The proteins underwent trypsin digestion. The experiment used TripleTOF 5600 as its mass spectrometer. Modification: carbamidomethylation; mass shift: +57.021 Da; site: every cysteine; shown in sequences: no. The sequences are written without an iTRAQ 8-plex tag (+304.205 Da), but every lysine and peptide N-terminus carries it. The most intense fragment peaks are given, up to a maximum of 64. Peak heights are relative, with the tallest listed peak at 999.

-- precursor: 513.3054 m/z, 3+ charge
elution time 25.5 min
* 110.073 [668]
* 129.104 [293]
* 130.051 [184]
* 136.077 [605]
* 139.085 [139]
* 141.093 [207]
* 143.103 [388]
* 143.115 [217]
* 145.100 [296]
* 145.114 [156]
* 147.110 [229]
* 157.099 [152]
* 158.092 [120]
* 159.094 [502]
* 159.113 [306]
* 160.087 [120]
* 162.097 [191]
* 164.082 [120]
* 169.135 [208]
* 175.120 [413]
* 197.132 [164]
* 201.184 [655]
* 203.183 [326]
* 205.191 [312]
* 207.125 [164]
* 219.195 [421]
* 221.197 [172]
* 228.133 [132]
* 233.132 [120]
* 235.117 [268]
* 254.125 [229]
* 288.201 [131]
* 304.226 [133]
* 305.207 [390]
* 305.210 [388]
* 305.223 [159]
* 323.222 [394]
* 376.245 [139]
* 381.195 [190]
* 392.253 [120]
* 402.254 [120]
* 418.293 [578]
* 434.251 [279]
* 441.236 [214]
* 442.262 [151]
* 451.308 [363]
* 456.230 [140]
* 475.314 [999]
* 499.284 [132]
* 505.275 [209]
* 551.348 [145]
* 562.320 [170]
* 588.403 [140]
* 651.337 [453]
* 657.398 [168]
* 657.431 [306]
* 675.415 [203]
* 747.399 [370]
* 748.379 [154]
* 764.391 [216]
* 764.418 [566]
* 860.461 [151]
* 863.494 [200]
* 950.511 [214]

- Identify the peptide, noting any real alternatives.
  LGISVLNRPHQ
How sure: 0.99

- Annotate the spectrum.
    381.195 y3
  651.337 y5
  764.418 y6
  863.494 y7
  950.511 y8
  418.293 b1
  475.314 b2
  588.403 b3
  130.051 y1-NH3
  747.399 y6-NH3
  657.431 b4-H2O
  110.073 H immonium
  305.210 whole tag